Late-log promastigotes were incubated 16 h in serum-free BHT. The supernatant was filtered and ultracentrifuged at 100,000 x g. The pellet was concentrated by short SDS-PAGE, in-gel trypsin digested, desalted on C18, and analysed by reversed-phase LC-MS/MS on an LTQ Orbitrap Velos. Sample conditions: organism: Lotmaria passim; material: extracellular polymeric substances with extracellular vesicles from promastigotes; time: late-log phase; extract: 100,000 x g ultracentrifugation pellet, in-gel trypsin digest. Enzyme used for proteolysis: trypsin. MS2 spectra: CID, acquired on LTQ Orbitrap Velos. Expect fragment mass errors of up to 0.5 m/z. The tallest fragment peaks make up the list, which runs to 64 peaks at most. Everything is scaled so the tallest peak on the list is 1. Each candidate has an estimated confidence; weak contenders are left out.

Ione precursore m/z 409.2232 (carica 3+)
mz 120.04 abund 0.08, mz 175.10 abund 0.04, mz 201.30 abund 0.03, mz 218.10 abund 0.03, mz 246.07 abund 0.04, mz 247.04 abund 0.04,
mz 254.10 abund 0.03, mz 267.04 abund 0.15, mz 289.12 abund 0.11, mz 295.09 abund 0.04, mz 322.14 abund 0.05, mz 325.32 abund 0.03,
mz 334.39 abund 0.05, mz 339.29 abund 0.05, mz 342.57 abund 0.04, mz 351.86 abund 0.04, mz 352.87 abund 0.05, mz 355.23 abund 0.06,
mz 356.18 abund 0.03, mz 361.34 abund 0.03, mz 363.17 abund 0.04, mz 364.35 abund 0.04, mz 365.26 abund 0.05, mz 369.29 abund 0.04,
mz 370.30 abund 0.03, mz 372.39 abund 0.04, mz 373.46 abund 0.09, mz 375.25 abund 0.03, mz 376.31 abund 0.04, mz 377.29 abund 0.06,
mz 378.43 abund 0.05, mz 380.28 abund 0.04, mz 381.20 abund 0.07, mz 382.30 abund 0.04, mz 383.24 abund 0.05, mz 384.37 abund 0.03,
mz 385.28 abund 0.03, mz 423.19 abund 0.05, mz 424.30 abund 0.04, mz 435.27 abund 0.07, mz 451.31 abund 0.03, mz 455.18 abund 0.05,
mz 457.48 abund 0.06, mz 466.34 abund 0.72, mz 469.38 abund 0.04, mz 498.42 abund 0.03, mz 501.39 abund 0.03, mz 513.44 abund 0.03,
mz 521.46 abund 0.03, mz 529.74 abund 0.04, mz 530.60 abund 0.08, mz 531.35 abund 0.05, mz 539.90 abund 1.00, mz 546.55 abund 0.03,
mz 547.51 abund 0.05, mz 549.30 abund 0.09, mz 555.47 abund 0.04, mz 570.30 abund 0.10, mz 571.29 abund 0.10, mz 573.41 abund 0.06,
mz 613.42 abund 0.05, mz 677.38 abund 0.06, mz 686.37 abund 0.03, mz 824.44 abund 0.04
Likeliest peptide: FFRPEFINR
Confidence: firm
Modified residues: none; Mass error: +6.0 ppm; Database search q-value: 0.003
Annotation: 175.10 = y1, 289.12 = y2, 549.30 = y4, 466.34 = y7++, 539.90 = y8++, 295.09 = b2, 451.31 = b3, 677.38 = b5, 824.44 = b6, 267.04 = a2